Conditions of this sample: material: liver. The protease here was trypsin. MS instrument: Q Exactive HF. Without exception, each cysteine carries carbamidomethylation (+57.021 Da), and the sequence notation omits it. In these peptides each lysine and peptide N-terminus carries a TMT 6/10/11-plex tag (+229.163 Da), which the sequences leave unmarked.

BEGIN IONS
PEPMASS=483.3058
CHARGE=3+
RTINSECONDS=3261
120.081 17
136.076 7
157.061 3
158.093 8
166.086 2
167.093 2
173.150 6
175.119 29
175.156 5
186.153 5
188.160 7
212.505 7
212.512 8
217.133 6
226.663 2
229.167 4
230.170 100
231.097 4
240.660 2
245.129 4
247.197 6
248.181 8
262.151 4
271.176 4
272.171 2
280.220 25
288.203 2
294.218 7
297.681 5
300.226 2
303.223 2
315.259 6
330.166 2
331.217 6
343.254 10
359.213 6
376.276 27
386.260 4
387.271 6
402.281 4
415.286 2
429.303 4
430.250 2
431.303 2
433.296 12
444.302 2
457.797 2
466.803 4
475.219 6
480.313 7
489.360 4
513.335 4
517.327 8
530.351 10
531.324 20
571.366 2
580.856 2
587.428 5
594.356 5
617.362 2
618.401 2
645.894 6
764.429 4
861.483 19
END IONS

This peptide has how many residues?
Number of residues: 8.

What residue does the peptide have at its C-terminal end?
Arginine, i.e. R.

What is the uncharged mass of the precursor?
Computed: 1446.896 Da. Method: (m/z − 1.00728) × 3.

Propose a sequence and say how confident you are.
KPFTEVIR
Probability: 99%
Other contenders: none in contention

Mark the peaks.
175.119 y1, 288.203 y2, 387.271 y3, 617.362 y5, 764.429 y6, 861.483 y7, 587.428 b1, 294.218 b1^2+, 466.803 b4^2+, 531.324 b5^2+, 580.856 b6^2+, 158.093 y1-17, 271.176 y2-17, 457.797 b4-18^2+, 330.166 internal-TEV, 475.219 internal-PFTE, 120.081 imm. F, 230.170 intact tag

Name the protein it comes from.
Alanine aminotransferase 1 (Gpt, Q8QZR5), residues 58 to 65; the same sequence is also encoded elsewhere (other genes: 1).

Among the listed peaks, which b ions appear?
b1, b4, b5 and b6.

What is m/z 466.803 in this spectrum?
The ion at m/z 466.803 is b4^2+, corresponding to the first 4 residues (KPFT), charge 2+.

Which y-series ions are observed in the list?
y1, y2, y3, y5, y6 and y7.